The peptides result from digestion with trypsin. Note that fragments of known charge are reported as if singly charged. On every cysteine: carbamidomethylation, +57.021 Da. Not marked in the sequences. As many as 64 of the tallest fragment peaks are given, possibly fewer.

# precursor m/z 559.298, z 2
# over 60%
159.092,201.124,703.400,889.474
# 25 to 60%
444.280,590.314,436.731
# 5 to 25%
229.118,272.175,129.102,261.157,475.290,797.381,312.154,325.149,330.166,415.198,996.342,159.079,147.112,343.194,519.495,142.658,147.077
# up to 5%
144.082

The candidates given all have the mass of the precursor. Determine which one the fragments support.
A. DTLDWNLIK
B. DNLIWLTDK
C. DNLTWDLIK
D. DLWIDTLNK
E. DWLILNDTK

The answer is DLWIDTLNK, option D.

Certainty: 0.99
Annotation: y1-18 (129.102), y1 (147.112), imm(W) (159.092), a2 (201.124), b2 (229.118), y2 (261.157), int(IDT-18) (312.154), int(IDT) (330.166), y6-18^2 (343.194), b3 (415.198), y7-17^2 (436.731), y4 (475.290), y5 (590.314), y6 (703.400), y7 (889.474)